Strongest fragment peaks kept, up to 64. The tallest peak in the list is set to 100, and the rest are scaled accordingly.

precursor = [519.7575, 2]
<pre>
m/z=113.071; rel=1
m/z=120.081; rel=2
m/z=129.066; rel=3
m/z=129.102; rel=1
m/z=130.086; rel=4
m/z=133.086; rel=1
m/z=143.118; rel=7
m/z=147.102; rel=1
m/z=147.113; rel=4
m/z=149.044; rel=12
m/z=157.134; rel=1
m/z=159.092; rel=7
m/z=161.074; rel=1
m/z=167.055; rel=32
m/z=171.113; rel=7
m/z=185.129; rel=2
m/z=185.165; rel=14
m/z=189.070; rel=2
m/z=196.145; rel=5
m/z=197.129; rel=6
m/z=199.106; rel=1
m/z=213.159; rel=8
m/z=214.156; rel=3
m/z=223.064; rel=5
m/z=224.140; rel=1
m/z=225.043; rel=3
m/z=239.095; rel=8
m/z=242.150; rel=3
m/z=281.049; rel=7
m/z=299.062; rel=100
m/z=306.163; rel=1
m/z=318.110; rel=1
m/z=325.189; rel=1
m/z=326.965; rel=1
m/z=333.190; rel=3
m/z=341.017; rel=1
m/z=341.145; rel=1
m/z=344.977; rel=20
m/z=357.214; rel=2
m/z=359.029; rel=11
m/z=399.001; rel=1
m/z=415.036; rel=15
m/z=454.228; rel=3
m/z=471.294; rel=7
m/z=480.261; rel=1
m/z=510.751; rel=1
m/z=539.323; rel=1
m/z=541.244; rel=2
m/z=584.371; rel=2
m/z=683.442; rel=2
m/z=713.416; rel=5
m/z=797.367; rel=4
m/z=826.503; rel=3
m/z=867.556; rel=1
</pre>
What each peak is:
m/z 147.113: y1
m/z 333.190: y2
m/z 480.261: y3
m/z 797.367: y6
m/z 242.150: b2
m/z 129.102: y1-H2O
m/z 130.086: y1-NH3
m/z 224.140: b2-H2O
m/z 541.244: b5-H2O
m/z 214.156: a2
m/z 510.751: precursor-H2O^2
m/z 120.081: Imm-F
m/z 159.092: Imm-W
Putative peptide: QIGMEFWK
Assignment confidence: 50%

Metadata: The sample originates from Oryza sativa. Cleaved with trypsin. Instrument used: Q Exactive.